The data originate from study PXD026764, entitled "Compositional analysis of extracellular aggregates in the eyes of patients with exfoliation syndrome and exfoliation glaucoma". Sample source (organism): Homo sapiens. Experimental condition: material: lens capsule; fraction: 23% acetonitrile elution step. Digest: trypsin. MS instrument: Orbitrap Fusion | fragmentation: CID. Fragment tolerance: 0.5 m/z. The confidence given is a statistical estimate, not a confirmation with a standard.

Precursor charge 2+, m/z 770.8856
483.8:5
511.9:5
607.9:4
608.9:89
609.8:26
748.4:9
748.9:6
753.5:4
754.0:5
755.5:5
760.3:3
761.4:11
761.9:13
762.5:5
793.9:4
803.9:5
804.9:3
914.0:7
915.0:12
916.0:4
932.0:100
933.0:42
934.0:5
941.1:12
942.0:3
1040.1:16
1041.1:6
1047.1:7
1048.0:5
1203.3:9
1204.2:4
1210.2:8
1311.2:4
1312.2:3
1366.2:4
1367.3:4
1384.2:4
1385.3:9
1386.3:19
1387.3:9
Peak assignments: 803.9 = y6; 932.0 = y7; 1047.1 = y8; 1210.2 = y9; 608.9 = b3; 941.1 = b6; 1040.1 = b7; 1203.3 = b8; 1366.2 = b9; 483.8 = y3-NH3; 914.0 = y7-H2O; 915.0 = y7-NH3; 761.4 = precursor-H2O++; 609.8 = b3 13C; 916.0 = y7-NH3 13C; 933.0 = y7 13C; 942.0 = b6 13C; 1041.1 = b7 13C; 1048.0 = y8 13C; 1204.2 = b8 13C; 1367.3 = b9 13C
Ranked matches:
1. (+229.16)-TYDQGFVYYR | 99%
Mods: a TMT 6/10/11-plex tag on the N-terminus; Theoretical neutral mass: 1539.7561 Da; Intensity explained: 76%; Backbone bonds with an ion: 8 of 9; Protein: Lysyl oxidase homolog 1 (LOXL1, Q08397); Taxon: Homo sapiens; Measured neutral mass: 1539.757 Da